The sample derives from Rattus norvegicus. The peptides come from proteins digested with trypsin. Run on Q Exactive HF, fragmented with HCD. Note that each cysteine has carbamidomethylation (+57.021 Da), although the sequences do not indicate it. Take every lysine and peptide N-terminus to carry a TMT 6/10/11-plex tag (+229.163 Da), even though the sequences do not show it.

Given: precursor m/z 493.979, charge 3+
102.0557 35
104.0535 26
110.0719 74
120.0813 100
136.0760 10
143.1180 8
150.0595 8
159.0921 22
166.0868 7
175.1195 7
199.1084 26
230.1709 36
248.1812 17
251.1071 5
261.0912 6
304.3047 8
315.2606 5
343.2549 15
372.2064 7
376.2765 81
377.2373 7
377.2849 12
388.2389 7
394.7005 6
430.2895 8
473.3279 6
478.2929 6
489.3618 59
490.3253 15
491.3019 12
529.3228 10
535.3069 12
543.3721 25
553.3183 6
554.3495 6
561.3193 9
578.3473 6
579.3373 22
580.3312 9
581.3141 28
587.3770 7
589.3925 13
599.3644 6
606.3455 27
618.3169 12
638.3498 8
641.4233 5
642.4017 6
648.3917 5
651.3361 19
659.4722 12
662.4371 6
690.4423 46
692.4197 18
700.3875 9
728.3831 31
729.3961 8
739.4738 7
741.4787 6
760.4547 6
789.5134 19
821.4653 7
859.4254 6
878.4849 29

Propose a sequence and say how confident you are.
1) FTTLEGLLK, 0.99

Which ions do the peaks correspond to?
376.2765 y_1
489.3618 y_2
659.4722 y_4
377.2373 b_1
478.2929 b_2
579.3373 b_3
692.4197 b_4
821.4653 b_5
878.4849 b_6
561.3193 b_3-H2O
102.0557 immonium E
120.0813 immonium F
230.1709 whole tag

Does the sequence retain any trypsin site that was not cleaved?
No site was missed.

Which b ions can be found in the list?
b1, b2, b3, b4, b5 and b6.

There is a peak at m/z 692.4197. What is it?
Identity of m/z 692.4197: b_4 - the first 4 residues (FTTL), charge 1+.